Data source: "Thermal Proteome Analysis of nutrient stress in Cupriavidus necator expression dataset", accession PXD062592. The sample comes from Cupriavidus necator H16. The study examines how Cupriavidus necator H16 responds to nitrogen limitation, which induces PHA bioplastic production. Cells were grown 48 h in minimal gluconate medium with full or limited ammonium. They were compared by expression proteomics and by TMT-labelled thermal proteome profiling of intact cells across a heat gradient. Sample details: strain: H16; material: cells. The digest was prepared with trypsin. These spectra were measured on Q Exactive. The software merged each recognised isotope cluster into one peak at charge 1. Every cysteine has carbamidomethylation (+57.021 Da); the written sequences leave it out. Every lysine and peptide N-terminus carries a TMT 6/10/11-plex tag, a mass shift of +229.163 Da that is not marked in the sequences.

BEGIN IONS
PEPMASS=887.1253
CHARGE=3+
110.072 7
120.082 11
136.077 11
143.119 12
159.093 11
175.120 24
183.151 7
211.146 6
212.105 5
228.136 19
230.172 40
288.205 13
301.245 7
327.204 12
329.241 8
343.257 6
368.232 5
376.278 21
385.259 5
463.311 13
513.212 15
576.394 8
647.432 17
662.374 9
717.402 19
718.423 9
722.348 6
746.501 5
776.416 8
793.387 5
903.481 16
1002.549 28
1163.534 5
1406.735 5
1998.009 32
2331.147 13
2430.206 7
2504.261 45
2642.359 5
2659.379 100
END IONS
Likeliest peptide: VFADNPQAALQYAATEGYLPLR plus a sodium ion in place of a proton (+21.982 Da), site not determined (0.40); else something else (0.60)
Measured neutral mass: 2658.354 Da
Ion assignments: {"2659.379": "precursor", "230.172": "intact tag", "1998.009": "y18", "175.120": "y1", "288.205": "y2", "2331.147": "y21", "136.077": "immonium Y", "120.082": "immonium F", "718.423": "y6", "662.374": "b4", "776.416": "b5", "329.241": "b1", "301.245": "a1", "385.259": "y3", "368.232": "y3-NH3"}